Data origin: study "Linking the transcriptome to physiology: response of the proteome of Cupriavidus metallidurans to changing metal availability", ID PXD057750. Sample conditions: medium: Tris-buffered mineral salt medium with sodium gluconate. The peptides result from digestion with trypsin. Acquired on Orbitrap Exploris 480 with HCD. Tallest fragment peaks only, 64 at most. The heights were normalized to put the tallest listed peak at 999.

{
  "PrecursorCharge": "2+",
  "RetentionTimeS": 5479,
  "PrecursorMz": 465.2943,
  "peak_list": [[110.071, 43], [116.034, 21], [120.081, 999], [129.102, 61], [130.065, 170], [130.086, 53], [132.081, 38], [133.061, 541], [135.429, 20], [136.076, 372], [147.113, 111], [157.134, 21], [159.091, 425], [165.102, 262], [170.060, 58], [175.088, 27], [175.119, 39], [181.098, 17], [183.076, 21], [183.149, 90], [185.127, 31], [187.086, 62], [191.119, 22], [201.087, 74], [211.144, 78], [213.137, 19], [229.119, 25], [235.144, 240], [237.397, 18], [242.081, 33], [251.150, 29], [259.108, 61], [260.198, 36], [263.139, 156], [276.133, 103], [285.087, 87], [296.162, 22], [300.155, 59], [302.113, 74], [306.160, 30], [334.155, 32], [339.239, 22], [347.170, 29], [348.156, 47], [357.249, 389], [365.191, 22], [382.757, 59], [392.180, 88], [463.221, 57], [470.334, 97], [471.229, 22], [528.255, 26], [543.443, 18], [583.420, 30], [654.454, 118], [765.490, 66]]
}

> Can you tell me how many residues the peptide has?
Residues: 8.

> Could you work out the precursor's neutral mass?
Multiplying (m/z − 1.00728) by 2 gives a neutral mass of 928.574 Da.

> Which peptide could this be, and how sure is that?
FQAILPLK
Reliability: firm

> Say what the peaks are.
120.081	Imm-F
129.102	y1-H2O
130.086	y1-NH3
147.113	y1
259.108	b2-NH3
260.198	y2
276.133	b2
339.239	y3-H2O
347.170	b3
357.249	y3
470.334	y4
583.420	y5
654.454	y6
765.490	y7-NH3